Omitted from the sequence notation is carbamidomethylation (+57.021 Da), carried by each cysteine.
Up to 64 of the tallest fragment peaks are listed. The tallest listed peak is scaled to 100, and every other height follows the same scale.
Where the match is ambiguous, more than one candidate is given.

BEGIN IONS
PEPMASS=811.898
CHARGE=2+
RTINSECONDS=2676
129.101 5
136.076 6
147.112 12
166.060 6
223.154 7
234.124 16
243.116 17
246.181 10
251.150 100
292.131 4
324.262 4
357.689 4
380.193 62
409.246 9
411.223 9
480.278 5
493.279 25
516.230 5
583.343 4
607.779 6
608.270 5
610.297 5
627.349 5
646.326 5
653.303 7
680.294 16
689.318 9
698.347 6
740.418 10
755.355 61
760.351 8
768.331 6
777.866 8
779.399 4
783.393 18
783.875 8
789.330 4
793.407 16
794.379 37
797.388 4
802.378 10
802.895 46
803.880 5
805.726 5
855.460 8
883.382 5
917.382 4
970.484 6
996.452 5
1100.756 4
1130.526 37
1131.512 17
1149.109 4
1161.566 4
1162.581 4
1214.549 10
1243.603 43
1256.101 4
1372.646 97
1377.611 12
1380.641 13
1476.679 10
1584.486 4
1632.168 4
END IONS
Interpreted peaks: 147.11: y1; 246.18: y2; 409.25: y3; 480.28: y4; 627.35: y5; 855.46: y7; 970.48: y8; 1130.53: y9; 1243.60: y10; 1372.65: y11; 755.36: y12 2+; 251.15: b2; 380.19: b3; 493.28: b4; 653.30: b5; 768.33: b6; 996.45: b8; 1214.55: b10; 607.78: b10 2+; 1377.61: b11; 689.32: b11 2+; 1476.68: b12; 129.10: y1-H2O; 223.15: a2; 802.90: p-H2O 2+; 136.08: immonium Y
Suggested sequence: LHEICDDIFAYVK
P(correct): 99%
Mods: only the fixed ones; Molecular formula: C74H111N17O22S; Share of listed intensity explained: 67%; Bond coverage: 11 of 12

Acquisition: Sample conditions: run type: standard. Fragmented using HCD. These are synthetic peptides, not a digest.